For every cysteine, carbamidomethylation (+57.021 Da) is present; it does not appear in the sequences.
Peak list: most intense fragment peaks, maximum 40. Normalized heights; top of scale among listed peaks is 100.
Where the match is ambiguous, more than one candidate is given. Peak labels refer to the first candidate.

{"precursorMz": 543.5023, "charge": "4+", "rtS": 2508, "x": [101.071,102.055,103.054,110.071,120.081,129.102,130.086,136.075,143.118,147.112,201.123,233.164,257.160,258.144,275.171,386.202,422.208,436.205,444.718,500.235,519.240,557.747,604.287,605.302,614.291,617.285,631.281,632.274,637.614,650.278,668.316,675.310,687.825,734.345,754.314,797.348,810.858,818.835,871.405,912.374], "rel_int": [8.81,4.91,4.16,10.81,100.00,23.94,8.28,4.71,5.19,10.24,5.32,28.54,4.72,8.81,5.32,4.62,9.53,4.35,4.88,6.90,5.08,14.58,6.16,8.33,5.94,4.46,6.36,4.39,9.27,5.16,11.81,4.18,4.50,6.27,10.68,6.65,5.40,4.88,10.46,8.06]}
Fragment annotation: immonium Q (101.07), immonium E (102.06), immonium H (110.07), immonium F (120.08), y1-H2O (129.10), y1-NH3 (130.09), immonium Y (136.08), y1 (147.11), a2 (233.16), y2-H2O (257.16), y2-NH3 (258.14), y2 (275.17), y3-H2O (386.20), y4 (519.24), y5-H2O (632.27), y15^3+ (637.61), y5 (650.28), y16^3+ (675.31), b11^2+ (687.83), y6 (797.35), y7 (912.37)
ID: FLGLYRDEHQDFMDEQK
Chance of being right: 0.99
Could also be: none found
PTMs: none; Elemental formula: C96H139N25O31S; Bond coverage: 8 of 16; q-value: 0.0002; Protein: Small ribosomal subunit protein mS33 (MRPS33, Q9Y291); Measured neutral mass: 2169.980 Da; Order not fixed by the main ion series: G3-Q10, D14-E15

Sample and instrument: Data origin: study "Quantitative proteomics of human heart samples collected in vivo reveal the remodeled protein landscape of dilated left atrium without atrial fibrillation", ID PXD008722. Organism of origin: Homo sapiens. Conditions of this sample: material: right atrium biopsy; clinical group: mitral valve regurgitation; fraction: 3. Digested with trypsin. Instrument: Q Exactive; fragmentation: HCD.